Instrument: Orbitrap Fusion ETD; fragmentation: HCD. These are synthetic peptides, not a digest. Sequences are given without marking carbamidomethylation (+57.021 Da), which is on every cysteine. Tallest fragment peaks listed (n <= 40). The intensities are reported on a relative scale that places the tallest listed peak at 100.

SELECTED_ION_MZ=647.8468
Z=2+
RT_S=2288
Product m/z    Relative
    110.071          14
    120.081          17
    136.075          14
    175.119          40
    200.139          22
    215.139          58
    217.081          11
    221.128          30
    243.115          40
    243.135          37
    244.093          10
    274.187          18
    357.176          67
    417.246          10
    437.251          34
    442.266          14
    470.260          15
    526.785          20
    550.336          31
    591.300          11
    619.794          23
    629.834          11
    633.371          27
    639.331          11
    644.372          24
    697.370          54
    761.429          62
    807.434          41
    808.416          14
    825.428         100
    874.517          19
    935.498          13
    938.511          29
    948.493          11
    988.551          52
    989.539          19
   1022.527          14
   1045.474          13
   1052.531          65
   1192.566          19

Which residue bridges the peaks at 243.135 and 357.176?
For a gap of 114.041, the match is asparagine (N), with residue mass 114.043.

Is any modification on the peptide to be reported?
Yes, the peptide has oxidation on M6.

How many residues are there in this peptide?
10 residues.

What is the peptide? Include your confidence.
LENLQM[Oxidation]LYVR (prob. 0.99)

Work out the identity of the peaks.
136.075 imm(Y)
175.119 y1
215.139 a2
243.135 b2
244.093 internal EN
274.187 y2
357.176 b3
437.251 y3
442.266 a4
470.260 b4
526.785 y8(2+)
550.336 y4
591.300 y9(2+)
633.371 y5-CH4SO
639.331 p-NH3(2+)
697.370 y5
761.429 y6-CH4SO
825.428 y6
874.517 y7-CH4SO
938.511 y7
988.551 y8-CH4SO
989.539 y8-CH4SO iso1

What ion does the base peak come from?
The peak at m/z 825.428 is y6: the last 6 residues (QMLYVR), charge 1+.